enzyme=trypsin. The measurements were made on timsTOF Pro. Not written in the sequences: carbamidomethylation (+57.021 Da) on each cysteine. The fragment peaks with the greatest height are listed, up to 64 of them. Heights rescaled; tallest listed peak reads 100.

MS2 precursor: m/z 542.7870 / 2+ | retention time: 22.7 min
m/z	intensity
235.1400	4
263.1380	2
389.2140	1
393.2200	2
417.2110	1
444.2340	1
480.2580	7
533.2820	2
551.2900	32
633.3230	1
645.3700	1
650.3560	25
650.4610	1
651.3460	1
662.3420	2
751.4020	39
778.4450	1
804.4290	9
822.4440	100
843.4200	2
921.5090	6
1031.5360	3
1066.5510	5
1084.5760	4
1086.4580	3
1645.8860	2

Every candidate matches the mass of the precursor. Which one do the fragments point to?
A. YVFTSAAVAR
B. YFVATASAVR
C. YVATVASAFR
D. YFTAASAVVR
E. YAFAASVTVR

C fits best. Matched fragment ions of the b and y series: 3 for A, 1 for B, 8 for C, 1 for D and 1 for E.

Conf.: 99%
Peak identities: 235.1400 a_2, 263.1380 b_2, 393.2200 y_3, 417.2110 b_4-H2O, 480.2580 y_4, 533.2820 y_5-H2O, 551.2900 y_5, 633.3230 y_6-NH3, 650.3560 y_6, 751.4020 y_7, 804.4290 y_8-H2O, 822.4440 y_8, 921.5090 y_9, 1084.5760 precursor